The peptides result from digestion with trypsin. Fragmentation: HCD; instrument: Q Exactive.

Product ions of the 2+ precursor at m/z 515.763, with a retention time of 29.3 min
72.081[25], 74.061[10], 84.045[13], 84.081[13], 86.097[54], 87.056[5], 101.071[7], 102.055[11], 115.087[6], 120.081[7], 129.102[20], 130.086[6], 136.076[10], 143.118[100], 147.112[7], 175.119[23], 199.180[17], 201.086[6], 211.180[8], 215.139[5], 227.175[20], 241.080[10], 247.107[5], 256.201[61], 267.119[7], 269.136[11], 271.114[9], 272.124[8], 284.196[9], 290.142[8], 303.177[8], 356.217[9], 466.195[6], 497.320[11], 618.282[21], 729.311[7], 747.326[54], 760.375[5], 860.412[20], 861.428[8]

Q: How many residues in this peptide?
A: It has 8 residues.

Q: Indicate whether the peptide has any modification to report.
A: Yes, it bears carbamidomethylation on the N-terminus.

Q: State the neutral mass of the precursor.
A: 1029.511 Da, obtained as 2 × (m/z − 1.00728).

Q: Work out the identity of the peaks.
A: y1 +R 175.12, y2 +Q 303.18, y5 +GEE 618.28, y6 +E 747.33, y7 +L 860.41, b2 +(+57.02)-LL 284.20, y6-H2O 729.31, a1 143.12, a2 256.20, imm E-H2O 84.05, imm L/I 86.10, imm Q 101.07, imm E 102.06

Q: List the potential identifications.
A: (+57.02)-LLEGEEQR
Estimated confidence: 85%

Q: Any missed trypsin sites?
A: No site was missed.

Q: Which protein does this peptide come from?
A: Keratin, type II cuticular Hb3 (KRT83, P78385), residues 414 to 421 (shared; other genes: 2).

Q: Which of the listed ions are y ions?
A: y1, y2, y5, y6 and y7.